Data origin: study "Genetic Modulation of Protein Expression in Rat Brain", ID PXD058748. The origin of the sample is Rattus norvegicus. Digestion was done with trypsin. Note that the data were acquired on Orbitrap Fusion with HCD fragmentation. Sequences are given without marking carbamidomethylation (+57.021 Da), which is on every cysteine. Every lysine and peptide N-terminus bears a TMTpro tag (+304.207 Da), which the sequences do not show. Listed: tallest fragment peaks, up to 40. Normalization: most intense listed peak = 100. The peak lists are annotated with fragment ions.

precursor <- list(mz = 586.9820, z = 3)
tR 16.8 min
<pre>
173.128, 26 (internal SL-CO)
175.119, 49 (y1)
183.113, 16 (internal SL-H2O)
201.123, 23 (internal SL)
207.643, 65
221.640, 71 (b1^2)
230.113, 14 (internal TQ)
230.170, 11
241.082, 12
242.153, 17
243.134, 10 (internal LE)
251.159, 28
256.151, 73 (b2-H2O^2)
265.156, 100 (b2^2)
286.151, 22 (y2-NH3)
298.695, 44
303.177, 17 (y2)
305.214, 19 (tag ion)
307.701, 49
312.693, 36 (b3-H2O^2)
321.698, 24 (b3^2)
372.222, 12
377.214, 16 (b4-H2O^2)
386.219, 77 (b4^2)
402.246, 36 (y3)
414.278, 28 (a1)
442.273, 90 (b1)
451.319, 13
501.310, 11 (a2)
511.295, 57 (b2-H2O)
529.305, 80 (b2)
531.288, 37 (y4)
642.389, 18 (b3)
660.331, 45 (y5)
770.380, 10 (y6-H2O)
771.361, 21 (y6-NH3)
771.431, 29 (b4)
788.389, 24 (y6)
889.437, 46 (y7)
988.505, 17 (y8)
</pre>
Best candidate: HSLEVTQEEVQR, 0.99
Elemental formula: C68[13C]7H124N20[15N]2O26; Calculated monoisotopic mass: 1757.9233 Da; Share of listed intensity explained: 82%; Precursor neutral mass: 1757.924 Da; Order not shown by the fragments: none